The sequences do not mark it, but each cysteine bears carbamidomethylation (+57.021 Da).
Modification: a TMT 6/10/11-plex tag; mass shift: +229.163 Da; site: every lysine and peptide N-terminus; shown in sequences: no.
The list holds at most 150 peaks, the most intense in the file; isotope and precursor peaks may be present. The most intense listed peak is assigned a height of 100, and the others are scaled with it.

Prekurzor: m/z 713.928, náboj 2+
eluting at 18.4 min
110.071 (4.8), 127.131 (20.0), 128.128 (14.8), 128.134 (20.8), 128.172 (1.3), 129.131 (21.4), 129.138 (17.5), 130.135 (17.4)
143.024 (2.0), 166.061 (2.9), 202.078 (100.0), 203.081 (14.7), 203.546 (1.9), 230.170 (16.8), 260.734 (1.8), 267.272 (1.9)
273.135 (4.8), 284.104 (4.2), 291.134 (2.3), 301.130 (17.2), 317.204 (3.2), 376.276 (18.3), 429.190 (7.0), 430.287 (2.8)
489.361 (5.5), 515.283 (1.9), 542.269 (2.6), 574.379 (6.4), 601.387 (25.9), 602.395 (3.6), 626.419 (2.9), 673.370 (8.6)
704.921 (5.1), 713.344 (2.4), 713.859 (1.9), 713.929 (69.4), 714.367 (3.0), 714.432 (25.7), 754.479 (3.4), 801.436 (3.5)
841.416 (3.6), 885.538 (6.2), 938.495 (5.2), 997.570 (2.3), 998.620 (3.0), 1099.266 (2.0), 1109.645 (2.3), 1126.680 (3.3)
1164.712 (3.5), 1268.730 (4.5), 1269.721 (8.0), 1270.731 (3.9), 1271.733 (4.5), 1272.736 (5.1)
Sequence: SLQDQHLK (prob. 0.90)
PTMs: only the fixed ones | Elemental formula: C57[13C]8H109N15[15N]2O18 | Calculated mass: 1425.8346 Da | Share of listed intensity explained: 53% | Cleavages seen: 6 of 7 | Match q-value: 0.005 | Protein match: HAD family hydrolase (EU348_13235, A0A411DP57) | Stretches of unproven order: Q3-D4
Peaks accounted for:
* 110.071 = imm H
* 127.131 = tag reporter
* 128.128 = tag reporter
* 128.134 = tag reporter
* 129.131 = tag reporter
* 129.138 = tag reporter
* 130.135 = tag reporter
* 230.170 = cleaved tag
* 317.204 = b1
* 376.276 = y1
* 430.287 = b2
* 489.361 = y2
* 626.419 = y3
* 673.370 = b4
* 704.921 = parent-H2O^2
* 713.929 = parent^2
* 714.432 = parent^2 isotope
* 754.479 = y4
* 801.436 = b5
* 938.495 = b6
* 997.570 = y6

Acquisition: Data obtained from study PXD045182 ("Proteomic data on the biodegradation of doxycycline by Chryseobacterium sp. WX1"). Organism of origin: Chryseobacterium sp. P567. Recorded for this sample: strain: WX1; material: cells; time: 24 h; medium: doxycycline degradation medium. Protease used: trypsin. The spectra come from Orbitrap Exploris 480, and fragmentation was by HCD.